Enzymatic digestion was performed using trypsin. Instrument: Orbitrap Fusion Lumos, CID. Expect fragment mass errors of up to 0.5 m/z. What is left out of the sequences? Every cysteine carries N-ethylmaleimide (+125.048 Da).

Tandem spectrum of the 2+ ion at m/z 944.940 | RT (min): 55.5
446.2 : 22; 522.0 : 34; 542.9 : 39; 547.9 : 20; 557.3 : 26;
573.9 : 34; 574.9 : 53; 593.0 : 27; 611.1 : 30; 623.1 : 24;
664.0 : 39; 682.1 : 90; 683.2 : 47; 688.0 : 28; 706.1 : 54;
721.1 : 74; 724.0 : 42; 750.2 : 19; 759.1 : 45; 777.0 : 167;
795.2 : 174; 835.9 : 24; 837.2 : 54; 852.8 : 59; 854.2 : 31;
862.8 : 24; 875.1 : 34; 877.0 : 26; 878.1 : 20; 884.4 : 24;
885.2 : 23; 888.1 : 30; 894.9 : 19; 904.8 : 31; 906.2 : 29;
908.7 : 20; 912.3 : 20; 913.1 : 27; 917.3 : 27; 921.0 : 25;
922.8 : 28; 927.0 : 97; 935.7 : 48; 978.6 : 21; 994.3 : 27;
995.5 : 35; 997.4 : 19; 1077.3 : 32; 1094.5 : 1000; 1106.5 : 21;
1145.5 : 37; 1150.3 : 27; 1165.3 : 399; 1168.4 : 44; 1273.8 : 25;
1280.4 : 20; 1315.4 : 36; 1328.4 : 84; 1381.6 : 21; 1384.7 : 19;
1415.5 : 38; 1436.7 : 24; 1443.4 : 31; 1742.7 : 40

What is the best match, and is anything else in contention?
IASDSSYAPFEFQNGQK
Chance of being right: 99%

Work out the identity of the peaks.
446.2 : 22 [unknown]; 522.0 : 34 [unknown]; 542.9 : 39 [b6-H2O]; 547.9 : 20 [unknown]; 557.3 : 26 [unknown];
573.9 : 34 [unknown]; 574.9 : 53 [unknown]; 593.0 : 27 [unknown]; 611.1 : 30 [unknown]; 623.1 : 24 [unknown];
664.0 : 39 [unknown]; 682.1 : 90 [unknown]; 683.2 : 47 [unknown]; 688.0 : 28 [unknown]; 706.1 : 54 [b7-H2O];
721.1 : 74 [y6]; 724.0 : 42 [b7]; 750.2 : 19 [unknown]; 759.1 : 45 [unknown]; 777.0 : 167 [b8-H2O];
795.2 : 174 [b8]; 835.9 : 24 [unknown]; 837.2 : 54 [unknown]; 852.8 : 59 [y15 2+]; 854.2 : 31 [unknown];
862.8 : 24 [unknown]; 875.1 : 34 [unknown]; 877.0 : 26 [unknown]; 878.1 : 20 [unknown]; 884.4 : 24 [unknown];
885.2 : 23 [unknown]; 888.1 : 30 [unknown]; 894.9 : 19 [unknown]; 904.8 : 31 [unknown]; 906.2 : 29 [unknown];
908.7 : 20 [unknown]; 912.3 : 20 [unknown]; 913.1 : 27 [unknown]; 917.3 : 27 [unknown]; 921.0 : 25 [unknown];
922.8 : 28 [unknown]; 927.0 : 97 [unknown]; 935.7 : 48 [unknown]; 978.6 : 21 [unknown]; 994.3 : 27 [unknown];
995.5 : 35 [unknown]; 997.4 : 19 [unknown]; 1077.3 : 32 [y9-NH3]; 1094.5 : 1000 [y9]; 1106.5 : 21 [unknown];
1145.5 : 37 [unknown]; 1150.3 : 27 [b11-H2O]; 1165.3 : 399 [y10]; 1168.4 : 44 [b11]; 1273.8 : 25 [unknown];
1280.4 : 20 [unknown]; 1315.4 : 36 [b12]; 1328.4 : 84 [y11]; 1381.6 : 21 [unknown]; 1384.7 : 19 [unknown];
1415.5 : 38 [unknown]; 1436.7 : 24 [unknown]; 1443.4 : 31 [b13]; 1742.7 : 40 [b16]

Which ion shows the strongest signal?
The peak at m/z 1094.5 belongs to y9, i.e. the last 9 residues (PFEFQNGQK), charge 1+.